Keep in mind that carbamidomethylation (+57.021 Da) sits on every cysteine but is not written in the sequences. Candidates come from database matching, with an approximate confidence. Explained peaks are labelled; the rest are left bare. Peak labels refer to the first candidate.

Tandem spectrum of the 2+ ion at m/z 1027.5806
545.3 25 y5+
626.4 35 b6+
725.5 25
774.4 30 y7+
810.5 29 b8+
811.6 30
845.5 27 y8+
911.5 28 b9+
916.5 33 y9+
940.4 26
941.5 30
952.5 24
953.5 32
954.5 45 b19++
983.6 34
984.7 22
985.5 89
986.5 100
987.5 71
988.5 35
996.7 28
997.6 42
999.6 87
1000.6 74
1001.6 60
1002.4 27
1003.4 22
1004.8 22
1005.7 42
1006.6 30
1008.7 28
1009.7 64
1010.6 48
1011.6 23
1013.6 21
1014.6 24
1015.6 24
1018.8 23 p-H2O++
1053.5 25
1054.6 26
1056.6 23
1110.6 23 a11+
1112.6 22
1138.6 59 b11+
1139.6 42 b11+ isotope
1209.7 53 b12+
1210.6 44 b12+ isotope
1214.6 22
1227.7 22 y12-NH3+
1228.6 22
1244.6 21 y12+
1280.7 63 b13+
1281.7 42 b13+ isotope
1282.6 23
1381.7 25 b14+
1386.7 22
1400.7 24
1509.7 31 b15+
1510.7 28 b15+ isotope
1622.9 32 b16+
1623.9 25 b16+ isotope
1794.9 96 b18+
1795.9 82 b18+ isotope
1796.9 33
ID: RLAVGEALTNIAATQIGDIK (0.99)
Molecular formula: C89H156N26O29; Calculated monoisotopic mass: 2053.1532 Da; Precursor mass error: -3.2 ppm; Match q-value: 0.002; Neutral mass: 2053.147 Da; Specificity: one end was not made by the enzyme; Order not shown by the fragments: R1-E6, A7-L8, N10-I11, G17-D18

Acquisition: Digestion protease: trypsin. Measurements were performed with LTQ Orbitrap Velos as the instrument. MS2 resolution: low (0.5 m/z tolerance).